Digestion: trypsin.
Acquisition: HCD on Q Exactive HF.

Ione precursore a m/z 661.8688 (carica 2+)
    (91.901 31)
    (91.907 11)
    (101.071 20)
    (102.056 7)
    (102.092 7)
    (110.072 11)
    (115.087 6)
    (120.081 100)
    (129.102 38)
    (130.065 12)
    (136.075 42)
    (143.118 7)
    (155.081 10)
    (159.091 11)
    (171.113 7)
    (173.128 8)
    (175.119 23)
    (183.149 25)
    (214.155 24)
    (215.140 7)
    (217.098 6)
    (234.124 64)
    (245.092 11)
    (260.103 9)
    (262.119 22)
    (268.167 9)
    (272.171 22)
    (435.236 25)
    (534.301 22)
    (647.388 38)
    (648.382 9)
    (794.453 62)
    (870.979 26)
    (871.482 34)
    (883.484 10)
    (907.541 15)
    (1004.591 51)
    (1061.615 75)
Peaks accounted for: [(175.12, "y1"), (272.17, "y2"), (435.24, "y3"), (534.30, "y4"), (647.39, "y5"), (794.45, "y6"), (907.54, "y7"), (1004.59, "y8"), (1061.62, "y9"), (262.12, "b2"), (245.09, "b2-17"), (871.48, "b8-17"), (234.12, "a2"), (155.08, "internal-GP"), (268.17, "internal-GPL"), (120.08, "immonium F"), (136.08, "immonium Y")]
Peptide: NFGPLFLVYPR - 0.99
Mods: none | Elemental formula: C66H95N15O14 | Precursor mass error: +3.6 ppm | Explained intensity: 68% | Backbone bonds with an ion: 9 of 10 | Order not shown by the fragments: N1-F2